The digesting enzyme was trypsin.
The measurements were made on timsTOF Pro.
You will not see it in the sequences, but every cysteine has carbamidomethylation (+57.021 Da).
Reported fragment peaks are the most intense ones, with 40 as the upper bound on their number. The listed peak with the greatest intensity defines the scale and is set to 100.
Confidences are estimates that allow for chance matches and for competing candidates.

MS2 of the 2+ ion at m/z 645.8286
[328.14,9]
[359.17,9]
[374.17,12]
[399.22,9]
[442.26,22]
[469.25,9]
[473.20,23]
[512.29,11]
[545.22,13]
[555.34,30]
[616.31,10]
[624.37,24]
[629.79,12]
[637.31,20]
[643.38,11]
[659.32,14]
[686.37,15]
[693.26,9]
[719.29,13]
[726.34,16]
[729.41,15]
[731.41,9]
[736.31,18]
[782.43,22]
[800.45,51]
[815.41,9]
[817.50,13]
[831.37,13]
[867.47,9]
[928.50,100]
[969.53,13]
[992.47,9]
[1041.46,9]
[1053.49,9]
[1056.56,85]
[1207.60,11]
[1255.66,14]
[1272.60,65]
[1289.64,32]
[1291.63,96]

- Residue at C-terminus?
  Aspartate, D.

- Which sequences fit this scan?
  * AKIELSSAQQTD (confidence 0.99)

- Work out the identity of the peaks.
  442.26 = b4; 473.20 = y4-H2O; 545.22 = y5-NH3; 555.34 = b5; 624.37 = b6-H2O; 637.31 = prec-NH3 2+; 729.41 = b7; 736.31 = y7; 782.43 = b8-H2O; 800.45 = b8; 831.37 = y8-H2O; 928.50 = b9; 1056.56 = b10

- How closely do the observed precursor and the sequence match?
  m/z calculated: 645.8304. Resulting error: -2.8 ppm.

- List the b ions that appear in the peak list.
  b4, b5, b7, b8, b9 and b10.

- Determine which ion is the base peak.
  The ion observed at m/z 928.50 is b9. It represents the first 9 residues (AKIELSSAQ), charge 1+.